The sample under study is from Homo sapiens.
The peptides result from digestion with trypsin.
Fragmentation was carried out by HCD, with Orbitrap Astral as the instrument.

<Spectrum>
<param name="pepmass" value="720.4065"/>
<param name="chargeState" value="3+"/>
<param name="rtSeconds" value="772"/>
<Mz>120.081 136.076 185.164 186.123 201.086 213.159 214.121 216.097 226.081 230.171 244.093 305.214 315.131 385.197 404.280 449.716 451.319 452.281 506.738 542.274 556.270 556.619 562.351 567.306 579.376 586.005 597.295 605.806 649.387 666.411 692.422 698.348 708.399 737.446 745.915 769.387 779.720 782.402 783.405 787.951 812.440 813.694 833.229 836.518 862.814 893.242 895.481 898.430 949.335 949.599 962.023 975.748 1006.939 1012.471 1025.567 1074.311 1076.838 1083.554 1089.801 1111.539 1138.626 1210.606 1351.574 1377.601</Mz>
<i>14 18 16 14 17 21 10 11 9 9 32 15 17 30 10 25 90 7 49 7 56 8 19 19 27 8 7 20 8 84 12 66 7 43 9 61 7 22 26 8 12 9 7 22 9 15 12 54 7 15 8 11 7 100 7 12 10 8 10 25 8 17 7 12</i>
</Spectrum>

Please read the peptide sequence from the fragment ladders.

Precursor at m/z 720.4065 and 3+, hence neutral mass 2158.198 Da.

From a start of water plus a proton (19.018), the y ions read from the C-terminal end:
y1 451.319: +432.301 = K(+304.21)
y2 579.376: +128.057 = Q
y3 666.411: +87.035 = S
y4 737.446: +71.035 = A
y5 836.518: +99.072 = V
y6 949.599: +113.081 = L/I
MH+ exceeds the last y ion by 1209.61, corresponding to an unresolved gap

b ladder (N-terminus first), start = proton (1.007):
b1 452.281: +451.274 = F with the terminal +304.21
b2 567.306: +115.025 = D
b3 698.348: +131.042 = M
b4 769.387: +71.039 = A
b5 898.430: +129.043 = E
b6 1012.471: +114.041 = N
b7 1111.539: +99.068 = V
b8 1210.606: +99.067 = V

The match is the peptide [TMTpro]-FDMAENVVIVASQK[TMTpro]. Its calculated mass is 2158.195 Da. The mass differences alone cannot distinguish L from I.

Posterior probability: 99%
What each peak is: 451.319 [y1], 579.376 [y2], 666.411 [y3], 737.446 [y4], 836.518 [y5], 949.599 [y6], 452.281 [b1], 567.306 [b2], 698.348 [b3], 769.387 [b4], 898.430 [b5], 1012.471 [b6], 1111.539 [b7], 1210.606 [b8], 562.351 [y2-17], 649.387 [y3-17], 787.951 [y12-18^2+], 185.164 [internal-VI-28], 201.086 [internal-AE], 213.159 [internal-VI], 216.097 [internal-SQ], 226.081 [internal-EN-18], 244.093 [internal-EN], 315.131 [internal-AEN], 120.081 [immonium F], 305.214 [whole tag]